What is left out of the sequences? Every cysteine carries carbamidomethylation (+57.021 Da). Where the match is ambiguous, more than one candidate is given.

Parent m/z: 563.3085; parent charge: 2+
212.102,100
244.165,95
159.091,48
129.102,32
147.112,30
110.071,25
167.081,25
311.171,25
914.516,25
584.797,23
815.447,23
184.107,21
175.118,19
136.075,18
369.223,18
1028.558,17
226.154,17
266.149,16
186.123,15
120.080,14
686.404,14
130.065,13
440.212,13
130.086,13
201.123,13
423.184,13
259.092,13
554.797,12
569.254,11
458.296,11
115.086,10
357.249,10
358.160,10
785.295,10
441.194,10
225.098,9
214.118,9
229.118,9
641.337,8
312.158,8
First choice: PNVEEVTLPK - 99%
Chemical formula: C50H84N12O17
Theoretical neutral mass: 1124.6077 Da
Backbone bonds with an ion: 9 of 9
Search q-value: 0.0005
Precursor neutral mass: 1124.602 Da
Peptide ends: one end was not made by the enzyme
Stretches of unproven order: none
What each peak is:
129.102: y1-H2O
130.086: y1-NH3
147.112: y1
184.107: a2
186.123: int. NV-CO
201.123: int. VT
212.102: b2
214.118: int. NV
226.154: y2-H2O
229.118: int. VE
244.165: y2
259.092: int. EE
311.171: b3
357.249: y3
358.160: int. VEE
423.184: b4-NH3
440.212: b4
458.296: y4
554.797: precursor-NH3^2
569.254: b5
686.404: y6
815.447: y7
914.516: y8
1028.558: y9

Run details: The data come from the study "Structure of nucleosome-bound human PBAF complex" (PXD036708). The material is from Homo sapiens. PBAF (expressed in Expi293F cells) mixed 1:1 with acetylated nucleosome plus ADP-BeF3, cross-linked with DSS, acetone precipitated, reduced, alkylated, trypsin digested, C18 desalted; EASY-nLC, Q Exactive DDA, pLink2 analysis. Recorded for this sample: strain: Expi293F; material: purified recombinant PBAF complex bound to acetylated nucleosome; treatment: DSS cross-linking with ADP-BeF3. The proteins were cleaved with trypsin. The peptide ions were fragmented by HCD; the mass spectrometer was Q Exactive.